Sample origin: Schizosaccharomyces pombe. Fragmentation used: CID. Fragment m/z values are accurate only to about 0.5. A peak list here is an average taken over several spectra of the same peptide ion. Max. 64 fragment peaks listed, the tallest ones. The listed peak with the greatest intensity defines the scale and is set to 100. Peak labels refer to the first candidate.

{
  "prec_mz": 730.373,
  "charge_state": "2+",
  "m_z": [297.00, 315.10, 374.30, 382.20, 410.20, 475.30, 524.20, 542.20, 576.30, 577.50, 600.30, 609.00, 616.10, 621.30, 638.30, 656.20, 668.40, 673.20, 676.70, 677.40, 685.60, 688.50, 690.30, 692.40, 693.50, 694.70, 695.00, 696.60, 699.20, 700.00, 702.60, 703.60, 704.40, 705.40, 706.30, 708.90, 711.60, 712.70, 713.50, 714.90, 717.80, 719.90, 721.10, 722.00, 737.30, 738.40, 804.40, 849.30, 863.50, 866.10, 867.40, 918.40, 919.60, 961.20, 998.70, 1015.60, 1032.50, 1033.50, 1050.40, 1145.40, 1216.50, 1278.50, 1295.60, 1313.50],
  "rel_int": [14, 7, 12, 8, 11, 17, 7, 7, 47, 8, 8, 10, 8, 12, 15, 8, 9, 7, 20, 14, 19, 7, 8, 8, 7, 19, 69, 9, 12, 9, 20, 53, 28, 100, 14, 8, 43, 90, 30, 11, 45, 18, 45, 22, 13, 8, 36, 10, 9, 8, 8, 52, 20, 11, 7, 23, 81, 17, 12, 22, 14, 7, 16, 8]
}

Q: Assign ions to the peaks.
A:
y6: 705.40
y9: 1032.50
y8: 918.40
y5: 576.30
prec-H2O^2+: 721.10
y7: 804.40
y8 isotope: 919.60
y4: 475.30
y9 isotope: 1033.50
b12-H2O: 1295.60
b6-H2O: 638.30
b3-H2O: 297.00
y6 isotope: 706.30
y11: 1216.50
b7-H2O: 737.30
y3: 374.30
b4-H2O: 410.20
y11^2+: 609.00
b8-NH3: 867.40
b6: 656.20
b5-H2O: 524.20
b3: 315.10
b5: 542.20

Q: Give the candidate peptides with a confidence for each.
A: ENALNNVETTNLK - near certain, 99%

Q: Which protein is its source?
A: E3 ubiquitin-protein ligase brl2 (brl2, O74563), residues 276 to 288.